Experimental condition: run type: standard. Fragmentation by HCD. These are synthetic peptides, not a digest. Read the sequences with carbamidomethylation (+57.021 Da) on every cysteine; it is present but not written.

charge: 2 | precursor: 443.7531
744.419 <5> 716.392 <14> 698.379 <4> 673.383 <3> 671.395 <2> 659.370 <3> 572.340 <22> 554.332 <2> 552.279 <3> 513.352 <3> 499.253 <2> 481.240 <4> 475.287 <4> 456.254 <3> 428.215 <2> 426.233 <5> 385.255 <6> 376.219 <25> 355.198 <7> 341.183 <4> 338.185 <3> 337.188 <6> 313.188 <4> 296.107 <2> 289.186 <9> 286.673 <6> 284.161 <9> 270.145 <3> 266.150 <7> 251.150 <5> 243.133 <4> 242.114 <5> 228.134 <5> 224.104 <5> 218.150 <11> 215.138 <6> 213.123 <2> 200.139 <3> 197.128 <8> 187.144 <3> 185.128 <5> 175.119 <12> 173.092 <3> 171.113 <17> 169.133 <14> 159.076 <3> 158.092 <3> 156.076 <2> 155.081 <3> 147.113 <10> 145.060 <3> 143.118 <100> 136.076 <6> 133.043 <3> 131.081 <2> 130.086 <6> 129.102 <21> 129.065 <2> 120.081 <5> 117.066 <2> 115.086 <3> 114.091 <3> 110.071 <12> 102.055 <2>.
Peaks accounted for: 147.113 y(1); 218.150 y(2); 289.186 y(3); 376.219 y(4); 475.287 y(5); 572.340 y(6); 286.673 y(6)++; 659.370 y(7); 716.392 y(8); 171.113 b(2); 228.134 b(3); 129.102 y(1)-H2O; 130.086 y(1)-NH3; 554.332 y(6)-H2O; 698.379 y(8)-H2O; 143.118 a(2); 200.139 a(3); 117.066 internal GS-CO; 131.081 internal SA-CO; 145.060 internal GS; 159.076 internal SA; 169.133 internal PV-CO; 197.128 internal PV; 224.104 internal GSP-H2O; 242.114 internal GSP; 266.150 internal SPV-H2O; 284.161 internal SPV; 341.183 internal GSPV; 355.198 internal IGSP; 426.233 internal PVSAA
Match: GIGSPVSAAK
Match confidence: 99%
Modifications: none; Elemental formula: C38H67N11O13; Theoretical neutral mass: 885.4920 Da; Mass error: -0.4 ppm; Cleavages seen: 8 of 9